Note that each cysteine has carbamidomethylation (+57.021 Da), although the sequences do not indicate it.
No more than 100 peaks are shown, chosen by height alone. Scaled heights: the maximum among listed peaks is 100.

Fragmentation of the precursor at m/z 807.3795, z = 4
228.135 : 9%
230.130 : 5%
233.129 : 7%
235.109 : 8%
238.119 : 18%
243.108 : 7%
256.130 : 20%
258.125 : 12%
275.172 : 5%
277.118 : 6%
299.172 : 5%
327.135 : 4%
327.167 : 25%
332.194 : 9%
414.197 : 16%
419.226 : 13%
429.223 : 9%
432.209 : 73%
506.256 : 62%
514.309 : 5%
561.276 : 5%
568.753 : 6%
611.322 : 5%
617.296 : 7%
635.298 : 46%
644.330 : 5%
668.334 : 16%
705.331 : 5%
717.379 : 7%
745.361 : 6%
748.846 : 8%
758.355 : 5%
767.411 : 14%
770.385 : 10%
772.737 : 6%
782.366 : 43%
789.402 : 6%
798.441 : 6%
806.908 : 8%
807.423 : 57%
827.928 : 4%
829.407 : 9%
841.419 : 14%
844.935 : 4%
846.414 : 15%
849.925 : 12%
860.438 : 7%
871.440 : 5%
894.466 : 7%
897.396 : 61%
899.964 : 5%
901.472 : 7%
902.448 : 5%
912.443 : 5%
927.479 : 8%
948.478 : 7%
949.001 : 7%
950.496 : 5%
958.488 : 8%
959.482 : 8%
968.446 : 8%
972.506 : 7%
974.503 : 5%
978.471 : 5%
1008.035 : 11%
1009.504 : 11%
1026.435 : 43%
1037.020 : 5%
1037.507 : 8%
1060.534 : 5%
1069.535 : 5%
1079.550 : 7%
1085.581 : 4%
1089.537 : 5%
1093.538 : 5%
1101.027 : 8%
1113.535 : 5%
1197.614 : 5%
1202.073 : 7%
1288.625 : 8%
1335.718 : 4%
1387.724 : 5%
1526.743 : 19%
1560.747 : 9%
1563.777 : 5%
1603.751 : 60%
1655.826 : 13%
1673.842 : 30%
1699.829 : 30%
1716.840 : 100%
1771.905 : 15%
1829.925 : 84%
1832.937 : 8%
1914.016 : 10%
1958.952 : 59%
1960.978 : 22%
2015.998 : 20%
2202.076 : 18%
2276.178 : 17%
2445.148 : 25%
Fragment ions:
- y3, 275.172
- y4, 332.194
- y5, 419.226
- y6, 506.256
- y7, 635.298
- y8, 782.366
- y9, 897.396
- y10, 1026.435
- b5, 717.379
- b6, 846.414
- b7, 959.482
- b11^2, 745.361
- b12, 1603.751
- b13, 1716.840
- b14, 1829.925
- b15, 1958.952
- b16, 2015.998
- b17^2, 1037.020
- b18^2, 1101.027
- b20, 2445.148
- y7-H2O, 617.296
- y11-H2O^2, 568.753
- b13-NH3, 1699.829
- b13-H2O^2, 849.925
- internal-NL, 228.135
- internal-GGQ, 243.108
- internal-FE, 277.118
Peptide call: M[Oxidation]RLEK[Carbamyl]EIETYHNLLEGGQEDFESSGAGK
Conf.: leaning
Other candidates: [Carbamyl]-M[Oxidation]RLEKEIETYHNLLEGGQEDFESSGAGK (doubtful)
The doubt is over which residue is modified.

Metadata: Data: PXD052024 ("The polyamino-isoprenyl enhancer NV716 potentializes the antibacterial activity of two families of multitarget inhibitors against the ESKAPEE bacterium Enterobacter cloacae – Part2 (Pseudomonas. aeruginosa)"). This sample is of Pseudomonas aeruginosa BWHPSA046 origin. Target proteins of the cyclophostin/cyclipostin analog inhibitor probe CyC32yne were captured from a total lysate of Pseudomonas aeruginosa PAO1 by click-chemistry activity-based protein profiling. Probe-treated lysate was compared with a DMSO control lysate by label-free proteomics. Experimental condition: strain: PAO1; material: total cell lysate; extract: streptavidin enrichment of desthiobiotin-clicked proteins. Protein digestion was performed with trypsin. Instrument: Q Exactive Plus. Fragments with a clear isotope pattern were recalculated as singly charged ions.